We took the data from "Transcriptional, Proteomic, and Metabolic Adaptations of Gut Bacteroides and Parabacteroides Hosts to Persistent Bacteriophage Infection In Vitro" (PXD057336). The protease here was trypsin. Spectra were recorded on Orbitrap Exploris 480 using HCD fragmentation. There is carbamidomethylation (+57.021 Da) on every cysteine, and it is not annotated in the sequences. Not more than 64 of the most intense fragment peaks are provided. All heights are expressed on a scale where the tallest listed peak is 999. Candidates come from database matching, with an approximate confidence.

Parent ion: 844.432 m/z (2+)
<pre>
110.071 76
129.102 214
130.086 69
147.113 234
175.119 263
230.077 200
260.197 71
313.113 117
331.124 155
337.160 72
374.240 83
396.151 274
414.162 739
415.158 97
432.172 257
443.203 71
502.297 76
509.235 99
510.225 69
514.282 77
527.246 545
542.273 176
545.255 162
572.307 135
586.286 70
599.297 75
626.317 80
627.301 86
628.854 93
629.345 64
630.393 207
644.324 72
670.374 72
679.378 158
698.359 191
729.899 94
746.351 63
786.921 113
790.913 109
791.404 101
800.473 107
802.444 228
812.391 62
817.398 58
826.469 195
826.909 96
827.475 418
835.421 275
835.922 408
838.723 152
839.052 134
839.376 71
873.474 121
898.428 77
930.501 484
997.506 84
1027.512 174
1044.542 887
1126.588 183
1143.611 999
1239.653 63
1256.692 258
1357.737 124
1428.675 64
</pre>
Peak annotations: 147.11 y1 | 260.20 y2 | 374.24 y3 | 502.30 y4 | 630.39 y5 | 802.44 y7 | 873.47 y8 | 930.50 y9 | 1044.54 y10 | 1143.61 y11 | 572.31 y11^2+ | 1256.69 y12 | 628.85 y12^2+ | 1357.74 y13 | 679.38 y13^2+ | 729.90 y14^2+ | 786.92 y15^2+ | 230.08 b2 | 331.12 b3 | 432.17 b4 | 545.26 b5 | 644.32 b6 | 1428.68 b14 | 129.10 y1-H2O | 130.09 y1-NH3 | 1027.51 y10-NH3 | 1126.59 y11-NH3 | 670.37 y13-H2O^2+ | 313.11 b3-H2O | 414.16 b4-H2O | 527.25 b5-H2O | 626.32 b6-H2O | 627.30 b6-NH3 | 835.42 p-H2O^2+ | 835.92 p-NH3^2+
Match: DNTTIVNGAGDKQNIK (firm)
Modified residues: none
Calculated mass: 1686.8537 Da
Cleavages seen: 14 of 15
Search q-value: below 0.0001
From protein: Chaperonin GroEL (groL, A0A139LU47)
Position in protein: 328-343
Neutral mass: 1686.849 Da
Order taken from the database: G10-D11